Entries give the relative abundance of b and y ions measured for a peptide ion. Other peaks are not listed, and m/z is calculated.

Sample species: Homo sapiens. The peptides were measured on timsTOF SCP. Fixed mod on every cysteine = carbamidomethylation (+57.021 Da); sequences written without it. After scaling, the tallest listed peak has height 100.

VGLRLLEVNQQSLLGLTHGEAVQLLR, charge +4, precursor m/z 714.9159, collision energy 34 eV
m=1123.622 i=13 y10
m=1122.663 i=14 b10
m=1079.603 i=5 b20(2+)
m=1022.574 i=31 y9
m=994.604 i=6 b9
m=885.515 i=41 y8
m=880.561 i=27 b8
m=867.997 i=36 y16(2+)
m=828.494 i=26 y7
m=803.967 i=39 y15(2+)
m=781.493 i=36 b7
m=760.451 i=73 y14(2+)
m=703.909 i=62 y13(2+)
m=699.451 i=20 y6
m=669.380 i=43 b12(2+)
m=652.450 i=28 b6
m=647.367 i=67 y12(2+)
m=628.414 i=18 y5
m=625.864 i=40 b11(2+)
m=618.857 i=34 y11(2+)
m=562.315 i=82 y10(2+)
m=561.835 i=100 b10(2+)
m=539.366 i=38 b5
m=529.346 i=45 y4
m=511.791 i=61 y9(2+)
m=497.806 i=38 b9(2+)
m=440.784 i=37 b8(2+)
m=426.282 i=44 b4
m=401.287 i=22 y3
m=391.250 i=30 b7(2+)

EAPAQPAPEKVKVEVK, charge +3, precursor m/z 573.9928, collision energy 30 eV
m=1223.736 i=14 y11
m=1055.646 i=25 y9
m=829.551 i=46 y7
m=762.378 i=5 b8
m=760.446 i=30 y14(2+)
m=737.899 i=49 b14(2+)
m=711.919 i=30 y13(2+)
m=701.456 i=31 y6
m=676.401 i=35 y12(2+)
m=612.372 i=76 y11(2+)
m=602.387 i=31 y5
m=563.845 i=57 y10(2+)
m=528.327 i=100 y9(2+)
m=497.235 i=29 b5
m=474.292 i=49 y4
m=375.224 i=33 y3
m=246.181 i=47 y2

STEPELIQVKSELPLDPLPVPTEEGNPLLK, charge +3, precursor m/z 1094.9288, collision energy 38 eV
m=1455.753 i=33 b27(2+)
m=1097.584 i=9 y10
m=1093.601 i=30 b20(2+)
m=995.541 i=37 b18(2+)
m=915.006 i=93 y17(2+)
m=899.483 i=10 y8
m=898.452 i=10 b8
m=890.472 i=20 b16(2+)
m=832.959 i=55 b15(2+)
m=809.938 i=57 y15(2+)
m=770.441 i=70 y7
m=770.393 i=70 b7
m=752.424 i=65 y14(2+)
m=657.309 i=43 b6
m=647.356 i=100 y12(2+)
m=549.295 i=42 y10(2+)
m=544.225 i=41 b5
m=470.334 i=36 y4

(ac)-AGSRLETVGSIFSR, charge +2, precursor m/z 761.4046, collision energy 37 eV
m=1113.590 i=11 b11
m=1108.600 i=18 y10
m=1000.506 i=73 b10
m=995.516 i=38 y9
m=913.474 i=58 b9
m=866.473 i=25 y8
m=856.452 i=54 b8
m=765.425 i=31 y7
m=757.384 i=100 b7
m=666.357 i=54 y6
m=656.336 i=56 b6
m=609.336 i=23 y5
m=527.294 i=74 b5
m=522.303 i=50 y4
m=414.210 i=79 b4
m=409.219 i=77 y3
m=262.151 i=73 y2

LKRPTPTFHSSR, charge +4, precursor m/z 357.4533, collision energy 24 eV
m=734.358 i=12 y6
m=633.310 i=64 y5
m=495.340 i=100 b4
m=486.242 i=61 y4
m=416.209 i=59 y7(2+)
m=349.183 i=53 y3
m=262.151 i=72 y2

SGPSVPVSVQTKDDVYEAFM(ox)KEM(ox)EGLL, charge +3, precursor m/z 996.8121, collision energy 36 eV
m=1330.645 i=21 y23(2+)
m=1281.111 i=56 y22(2+)
m=1129.527 i=37 y9
m=1090.000 i=42 y18(2+)
m=1039.542 i=20 b11
m=982.458 i=46 y8
m=975.447 i=8 y16(2+)
m=930.455 i=38 b18(2+)
m=835.423 i=21 y7
m=810.436 i=11 b9
m=711.367 i=71 b8
m=707.328 i=35 y6
m=699.349 i=100 b14(2+)
m=641.836 i=57 b13(2+)
m=624.335 i=38 b7
m=578.285 i=41 y5
m=431.250 i=81 y4
m=428.214 i=79 b5
m=329.146 i=75 b4
m=242.114 i=92 b3